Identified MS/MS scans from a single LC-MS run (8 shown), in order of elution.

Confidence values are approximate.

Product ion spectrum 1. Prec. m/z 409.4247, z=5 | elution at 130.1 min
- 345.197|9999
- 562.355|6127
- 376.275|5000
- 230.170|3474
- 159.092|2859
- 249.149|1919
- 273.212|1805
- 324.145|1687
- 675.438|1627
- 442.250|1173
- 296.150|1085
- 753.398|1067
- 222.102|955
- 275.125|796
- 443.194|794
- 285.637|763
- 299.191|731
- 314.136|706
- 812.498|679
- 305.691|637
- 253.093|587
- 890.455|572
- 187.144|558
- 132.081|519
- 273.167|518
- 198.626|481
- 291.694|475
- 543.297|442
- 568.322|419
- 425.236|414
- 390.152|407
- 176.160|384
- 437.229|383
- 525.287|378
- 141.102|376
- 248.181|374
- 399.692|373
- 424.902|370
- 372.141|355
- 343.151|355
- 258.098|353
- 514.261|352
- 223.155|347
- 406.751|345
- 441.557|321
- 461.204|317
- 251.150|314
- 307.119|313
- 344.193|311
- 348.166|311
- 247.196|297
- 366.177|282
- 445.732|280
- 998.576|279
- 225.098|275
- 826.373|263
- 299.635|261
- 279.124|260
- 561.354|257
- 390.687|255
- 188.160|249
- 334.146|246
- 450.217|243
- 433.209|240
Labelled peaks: 345.197 b1, 562.355 y2, 376.275 y1, 230.170 cleaved tag, 159.092 imm. W, 324.145 int. HW, 675.438 y3, 442.250 b2, 296.150 int. HW-CO, 753.398 b5-H2O, 275.125 int. HH, 812.498 y4, 253.093 int. DH, 890.455 b6-H2O, 273.167 y2-NH3^2, 543.297 b3, 568.322 y6^2, 425.236 y7^3 13C, 390.152 int. DHH, 437.229 int. WHL, 525.287 b3-H2O, 424.902 y7^3, 514.261 b7-H2O^2, 223.155 int. HL-CO, 406.751 y4^2, 461.204 int. HHW, 251.150 int. HL, 366.177 int. LDH, 445.732 b6-H2O^2, 998.576 y5, 225.098 int. DH-CO
Rank 1: [TMT6plex]-DPTLDHHWHLWK[TMT6plex]
Confidence in the match: 99%
Calculated monoisotopic mass: 2042.0892 Da
Order not fixed by the main ion series: L4-D5

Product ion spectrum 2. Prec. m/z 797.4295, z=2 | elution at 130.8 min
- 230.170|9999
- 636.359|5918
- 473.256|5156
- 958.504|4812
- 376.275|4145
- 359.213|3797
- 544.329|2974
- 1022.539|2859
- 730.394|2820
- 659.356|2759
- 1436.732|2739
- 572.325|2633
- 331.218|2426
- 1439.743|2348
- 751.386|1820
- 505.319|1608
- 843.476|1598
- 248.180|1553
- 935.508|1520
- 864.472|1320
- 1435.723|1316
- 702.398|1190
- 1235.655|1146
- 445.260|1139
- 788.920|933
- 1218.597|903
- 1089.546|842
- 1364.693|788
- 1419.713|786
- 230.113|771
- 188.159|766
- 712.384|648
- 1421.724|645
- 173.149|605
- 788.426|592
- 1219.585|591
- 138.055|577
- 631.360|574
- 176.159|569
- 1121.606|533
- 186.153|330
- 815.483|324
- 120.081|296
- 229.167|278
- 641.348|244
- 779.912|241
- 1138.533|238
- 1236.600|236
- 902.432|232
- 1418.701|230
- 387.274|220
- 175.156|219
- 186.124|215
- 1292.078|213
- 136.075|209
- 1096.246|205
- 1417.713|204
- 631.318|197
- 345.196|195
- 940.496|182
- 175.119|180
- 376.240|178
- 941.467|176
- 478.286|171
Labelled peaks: 230.170 cleaved tag, 636.359 y3, 473.256 b2, 958.504 b7, 376.275 y1, 359.213 b1, 544.329 a3, 1022.539 y7, 730.394 b5, 659.356 b4, 572.325 b3, 331.218 a1, 751.386 y4, 505.319 y2, 843.476 b6, 935.508 y6, 864.472 y5, 702.398 a5, 1235.655 y9, 445.260 a2, 788.920 precursor-NH3^2, 1218.597 b9, 1089.546 b8, 712.384 b5-H2O, 788.426 precursor-H2O^2, 631.360 a4, 1121.606 y8, 815.483 a6, 641.348 b4-H2O, 940.496 b7-H2O
Rank 1: [TMT6plex]-ENVSALDMEK[TMT6plex]
Confidence in the match: 99%
Calculated monoisotopic mass: 1592.8486 Da
Order not fixed by the main ion series: none

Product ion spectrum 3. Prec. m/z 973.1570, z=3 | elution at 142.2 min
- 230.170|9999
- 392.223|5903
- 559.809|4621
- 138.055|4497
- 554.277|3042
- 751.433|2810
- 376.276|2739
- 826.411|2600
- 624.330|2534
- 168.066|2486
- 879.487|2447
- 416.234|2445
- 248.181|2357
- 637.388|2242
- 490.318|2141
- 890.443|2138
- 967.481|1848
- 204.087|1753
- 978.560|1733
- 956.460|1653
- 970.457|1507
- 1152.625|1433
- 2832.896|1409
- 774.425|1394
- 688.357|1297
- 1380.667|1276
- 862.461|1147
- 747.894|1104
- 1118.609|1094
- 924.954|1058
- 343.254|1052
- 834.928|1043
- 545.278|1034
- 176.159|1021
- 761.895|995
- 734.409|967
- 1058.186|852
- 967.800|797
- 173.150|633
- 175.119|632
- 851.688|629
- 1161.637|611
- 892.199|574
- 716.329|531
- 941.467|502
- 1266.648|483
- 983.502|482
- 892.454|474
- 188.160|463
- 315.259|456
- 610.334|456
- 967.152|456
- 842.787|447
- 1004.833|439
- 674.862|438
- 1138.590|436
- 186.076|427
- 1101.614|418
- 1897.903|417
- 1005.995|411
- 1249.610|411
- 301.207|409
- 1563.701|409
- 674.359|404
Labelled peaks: 230.170 cleaved tag, 559.809 b6^2, 751.433 y4, 376.276 y1, 826.411 b10^2, 624.330 b7^2, 879.487 y5, 416.234 b2, 637.388 y3, 490.318 y2, 890.443 b11^2, 967.481 precursor-NH3^3, 978.560 y6, 970.457 b12^2, 688.357 b8^2, 862.461 y5-NH3, 1118.609 b6, 545.278 b3, 761.895 b9^2, 734.409 y4-NH3, 1266.648 y8, 967.152 precursor-H2O^3, 1138.590 y7, 1249.610 y8-NH3, 301.207 b1
Rank 1: [TMT6plex]-ADETK[TMT6plex]DEQFEQC[Carbamidomethyl]VQNFNK[TMT6plex]
Confidence in the match: 99%
Calculated monoisotopic mass: 2916.4532 Da
Order not fixed by the main ion series: T4-D6

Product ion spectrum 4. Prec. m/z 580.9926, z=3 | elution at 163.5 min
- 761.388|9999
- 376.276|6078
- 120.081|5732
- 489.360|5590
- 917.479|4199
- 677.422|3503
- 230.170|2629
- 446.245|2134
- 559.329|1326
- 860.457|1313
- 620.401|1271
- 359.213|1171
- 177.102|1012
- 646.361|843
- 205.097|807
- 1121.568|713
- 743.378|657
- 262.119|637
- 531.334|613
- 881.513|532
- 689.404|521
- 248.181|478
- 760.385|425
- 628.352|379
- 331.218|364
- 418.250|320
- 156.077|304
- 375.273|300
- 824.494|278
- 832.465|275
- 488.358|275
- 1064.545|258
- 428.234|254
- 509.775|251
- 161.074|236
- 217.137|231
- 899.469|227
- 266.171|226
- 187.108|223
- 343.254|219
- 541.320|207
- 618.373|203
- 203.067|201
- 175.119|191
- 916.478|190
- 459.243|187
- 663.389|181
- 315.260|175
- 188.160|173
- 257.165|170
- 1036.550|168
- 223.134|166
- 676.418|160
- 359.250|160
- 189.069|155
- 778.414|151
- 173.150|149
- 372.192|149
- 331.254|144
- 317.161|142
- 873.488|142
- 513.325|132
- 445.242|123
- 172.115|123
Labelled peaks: 761.388 b5, 376.276 y1, 120.081 imm. F, 489.360 y2, 917.479 b7, 677.422 y4, 230.170 cleaved tag, 446.245 b2, 559.329 b3, 860.457 b6, 620.401 y3, 359.213 b1, 177.102 int. GF-CO, 646.361 b4, 205.097 int. GF, 1121.568 b9, 743.378 b5-H2O, 262.119 int. GFG, 531.334 a3, 881.513 y6, 628.352 b4-H2O, 331.218 a1, 418.250 a2, 824.494 y5, 832.465 a6, 1064.545 b8, 428.234 b2-H2O, 161.074 int. GM-CO, 899.469 b7-H2O, 541.320 b3-H2O, 203.067 int. SD, 1036.550 a8, 359.250 y1-NH3, 189.069 int. GM
Rank 1: [TMT6plex]-ESISDVGFGMLK[TMT6plex]
Confidence in the match: 99%
Calculated monoisotopic mass: 1739.9534 Da
Order not fixed by the main ion series: none

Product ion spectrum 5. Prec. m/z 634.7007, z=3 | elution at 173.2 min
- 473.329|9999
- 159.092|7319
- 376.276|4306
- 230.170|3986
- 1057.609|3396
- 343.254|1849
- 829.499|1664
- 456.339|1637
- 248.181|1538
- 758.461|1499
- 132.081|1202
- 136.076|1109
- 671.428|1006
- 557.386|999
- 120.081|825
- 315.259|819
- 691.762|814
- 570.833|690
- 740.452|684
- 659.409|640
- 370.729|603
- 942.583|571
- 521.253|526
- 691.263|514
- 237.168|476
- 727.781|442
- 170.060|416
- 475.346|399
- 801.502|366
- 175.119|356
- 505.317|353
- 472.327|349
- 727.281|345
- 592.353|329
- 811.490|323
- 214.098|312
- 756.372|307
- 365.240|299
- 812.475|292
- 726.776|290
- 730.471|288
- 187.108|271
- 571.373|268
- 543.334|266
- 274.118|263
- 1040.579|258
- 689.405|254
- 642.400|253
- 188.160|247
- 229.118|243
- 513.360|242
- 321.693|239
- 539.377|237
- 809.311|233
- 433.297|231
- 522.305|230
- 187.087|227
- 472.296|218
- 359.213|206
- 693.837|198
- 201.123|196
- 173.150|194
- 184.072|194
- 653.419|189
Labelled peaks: 473.329 y2, 159.092 imm. W, 376.276 y1, 230.170 cleaved tag, 1057.609 b8, 343.254 b1, 829.499 b6, 456.339 b2, 758.461 b5, 671.428 b4, 557.386 b3, 315.259 a1, 740.452 b5-H2O, 659.409 y3, 942.583 b7, 237.168 y2^2, 801.502 a6, 811.490 b6-H2O, 812.475 b6-NH3, 730.471 a5, 1040.579 b8-NH3, 229.118 int. LD, 321.693 y3-NH3^2, 539.377 b3-H2O, 201.123 int. LD-CO, 653.419 b4-H2O
Rank 1: [TMT6plex]-IITNSALDWWPK[TMT6plex]
Confidence in the match: 99%
Calculated monoisotopic mass: 1901.0817 Da
Order not fixed by the main ion series: none

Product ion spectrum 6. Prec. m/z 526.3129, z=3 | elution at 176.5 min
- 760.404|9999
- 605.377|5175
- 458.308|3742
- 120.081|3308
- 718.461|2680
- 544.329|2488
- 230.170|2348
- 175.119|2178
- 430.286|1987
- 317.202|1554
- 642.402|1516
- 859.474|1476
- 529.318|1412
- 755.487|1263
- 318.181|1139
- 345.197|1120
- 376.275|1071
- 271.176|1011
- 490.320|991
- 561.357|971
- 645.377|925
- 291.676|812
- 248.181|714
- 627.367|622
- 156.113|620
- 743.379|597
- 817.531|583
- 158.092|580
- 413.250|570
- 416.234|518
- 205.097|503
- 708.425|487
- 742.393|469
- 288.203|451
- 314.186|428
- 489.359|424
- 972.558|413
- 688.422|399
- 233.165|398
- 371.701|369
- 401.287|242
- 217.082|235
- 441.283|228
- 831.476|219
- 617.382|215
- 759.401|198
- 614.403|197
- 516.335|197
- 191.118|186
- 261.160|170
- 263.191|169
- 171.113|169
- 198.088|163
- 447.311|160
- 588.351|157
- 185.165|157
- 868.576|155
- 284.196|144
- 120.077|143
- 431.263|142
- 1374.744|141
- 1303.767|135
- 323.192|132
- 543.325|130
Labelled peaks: 760.404 b5, 605.377 y5, 458.308 y4, 120.081 imm. F, 718.461 y6, 544.329 b3, 230.170 cleaved tag, 175.119 y1, 430.286 b2, 317.202 b1, 859.474 b6, 318.181 int. LFG, 271.176 y2-NH3, 645.377 b4, 627.367 b4-H2O, 743.379 b5-NH3, 817.531 y7, 158.092 y1-NH3, 205.097 int. FG, 742.393 b5-H2O, 288.203 y2, 972.558 b7, 233.165 int. LF-CO, 401.287 y3, 217.082 int. TD, 441.283 y4-NH3, 831.476 a6, 617.382 a4, 516.335 a3, 261.160 int. LF, 171.113 int. GL, 588.351 y5-NH3, 284.196 int. GLL, 431.263 int. LFGL
Rank 1: [TMT6plex]-SLNTDVLFGLLR
Confidence in the match: 99%
Calculated monoisotopic mass: 1575.9187 Da
Order not fixed by the main ion series: none

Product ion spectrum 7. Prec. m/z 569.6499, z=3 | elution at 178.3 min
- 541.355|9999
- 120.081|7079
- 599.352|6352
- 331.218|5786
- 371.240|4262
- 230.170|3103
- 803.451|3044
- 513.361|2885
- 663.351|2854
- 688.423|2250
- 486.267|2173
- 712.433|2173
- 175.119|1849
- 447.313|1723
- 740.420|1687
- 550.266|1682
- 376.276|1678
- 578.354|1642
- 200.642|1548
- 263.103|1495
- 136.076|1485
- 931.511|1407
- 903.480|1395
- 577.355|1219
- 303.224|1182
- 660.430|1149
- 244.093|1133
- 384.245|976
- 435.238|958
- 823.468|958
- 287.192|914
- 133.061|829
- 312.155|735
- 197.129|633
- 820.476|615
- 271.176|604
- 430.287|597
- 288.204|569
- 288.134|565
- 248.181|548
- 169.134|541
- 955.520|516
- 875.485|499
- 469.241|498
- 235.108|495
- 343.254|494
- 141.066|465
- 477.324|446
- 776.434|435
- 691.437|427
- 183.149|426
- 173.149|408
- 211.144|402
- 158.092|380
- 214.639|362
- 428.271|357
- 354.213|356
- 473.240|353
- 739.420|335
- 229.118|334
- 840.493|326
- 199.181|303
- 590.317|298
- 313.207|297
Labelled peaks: 541.355 b3, 120.081 imm. F, 599.352 y5-CH4SO, 331.218 b1, 371.240 y3-CH4SO, 230.170 cleaved tag, 803.451 b5, 513.361 a3, 663.351 y5, 688.423 b4, 486.267 y4-CH4SO, 712.433 y6-CH4SO, 175.119 y1, 550.266 y4, 263.103 int. FD, 931.511 b6, 303.224 a1, 660.430 a4, 244.093 int. DQ, 435.238 y3, 271.176 y2-NH3, 288.204 y2, 955.520 y8-CH4SO, 235.108 int. FD-CO, 776.434 y6, 183.149 int. PL-CO, 211.144 int. PL, 158.092 y1-NH3, 428.271 b2, 473.240 int. PLFD, 229.118 int. ID, 840.493 y7-CH4SO
Rank 1: [TMT6plex]-TPLFDQIIDM[Oxidation]LR
Confidence in the match: 99%
Calculated monoisotopic mass: 1705.9276 Da
Order not fixed by the main ion series: none

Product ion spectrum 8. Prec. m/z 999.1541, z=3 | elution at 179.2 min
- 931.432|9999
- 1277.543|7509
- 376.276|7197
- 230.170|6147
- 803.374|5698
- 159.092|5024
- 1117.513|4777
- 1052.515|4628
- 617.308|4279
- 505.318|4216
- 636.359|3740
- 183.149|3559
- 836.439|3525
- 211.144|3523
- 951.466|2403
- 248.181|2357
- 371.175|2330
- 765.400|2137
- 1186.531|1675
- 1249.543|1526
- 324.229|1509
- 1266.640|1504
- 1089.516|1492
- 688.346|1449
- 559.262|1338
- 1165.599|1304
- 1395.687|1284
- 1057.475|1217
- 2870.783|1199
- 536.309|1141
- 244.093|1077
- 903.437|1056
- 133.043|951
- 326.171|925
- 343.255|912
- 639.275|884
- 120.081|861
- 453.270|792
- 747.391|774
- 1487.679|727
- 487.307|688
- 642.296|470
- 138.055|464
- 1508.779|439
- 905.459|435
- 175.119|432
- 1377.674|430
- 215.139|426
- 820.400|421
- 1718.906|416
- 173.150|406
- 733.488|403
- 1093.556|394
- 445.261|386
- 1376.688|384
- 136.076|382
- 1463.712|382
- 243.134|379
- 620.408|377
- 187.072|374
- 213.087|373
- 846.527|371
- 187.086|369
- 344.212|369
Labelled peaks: 931.432 b7, 1277.543 b9, 376.276 y1, 230.170 cleaved tag, 803.374 b6, 159.092 imm. W, 1117.513 b8, 1052.515 y7, 617.308 b4, 505.318 y2, 636.359 y3, 183.149 int. PL-CO, 836.439 y5, 211.144 int. PL, 951.466 y6, 371.175 int. C[Carbamidomethyl]PL, 765.400 y4, 1249.543 a9, 324.229 int. PLL, 1266.640 y9, 1089.516 a8, 688.346 b5, 1165.599 y8, 1395.687 y10, 244.093 int. DQ, 903.437 a7, 133.043 imm. C(cam), 453.270 int. PLLE, 747.391 y4-H2O, 1487.679 b11, 487.307 y2-H2O, 1508.779 y11, 1377.674 y10-H2O, 215.139 int. TL, 1718.906 y13, 445.261 b2, 243.134 int. LE, 187.072 int. DA, 344.212 b1
Rank 1: [TMT6plex]-NTGDADQWC[Carbamidomethyl]PLLETLTDAEMEK[TMT6plex]
Confidence in the match: 99%
Calculated monoisotopic mass: 2994.4356 Da
Order not fixed by the main ion series: G3-D4, P10-L11

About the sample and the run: Sample species: Homo sapiens. Experimental condition: material: lung tissue; clinical group: never-smoker lung adenocarcinoma without EGFR or ALK alteration; extract: tryptic peptides, high-pH reversed-phase fraction, global proteome; fraction: 1. Protein cleavage by trypsin. For these measurements the instrument was Q Exactive and fragmentation was done by HCD.